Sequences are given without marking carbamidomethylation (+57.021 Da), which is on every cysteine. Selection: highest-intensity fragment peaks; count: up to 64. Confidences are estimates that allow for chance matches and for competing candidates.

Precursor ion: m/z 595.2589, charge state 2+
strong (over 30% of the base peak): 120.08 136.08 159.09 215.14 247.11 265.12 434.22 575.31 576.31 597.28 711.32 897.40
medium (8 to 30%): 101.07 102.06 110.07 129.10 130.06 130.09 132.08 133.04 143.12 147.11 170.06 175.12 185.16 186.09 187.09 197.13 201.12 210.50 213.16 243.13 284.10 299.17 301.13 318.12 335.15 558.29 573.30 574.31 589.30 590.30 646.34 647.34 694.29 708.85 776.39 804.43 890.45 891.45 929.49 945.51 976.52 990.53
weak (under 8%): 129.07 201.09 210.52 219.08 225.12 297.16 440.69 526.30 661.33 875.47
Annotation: {"imm W": 159.09, "y5+": 711.32, "y6+": 897.40, "a2+": 265.12, "y4+": 597.28, "imm Y": 136.08, "y3+": 434.22, "y1+": 175.12, "y2+": 335.15, "a1+": 102.06, "y5-NH3+": 694.29, "imm C(cam)": 133.04, "y2-NH3+": 318.12, "int(WN)": 301.13, "y6-NH3++": 440.69}
Best hit: EYWNYVCR
How sure: very strong, 99%
Other contenders: none found
PTMs: only the fixed ones
Monoisotopic mass: 1188.5022 Da
Error: +0.9 ppm
Intensity explained: 43%
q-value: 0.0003
Protein match: Protein farnesyltransferase/geranylgeranyltransferase type-1 subunit alpha (LOC116308426, A0A6P8J3W0)
Residues: 303-310

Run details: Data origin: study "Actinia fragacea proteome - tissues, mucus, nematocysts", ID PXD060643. This one is from Actinia fragacea. Conditions of this sample: material: nematocysts; extract: SDT buffer protein extract, trypsin digest. The sample was digested using trypsin. Instrument = Q Exactive HF.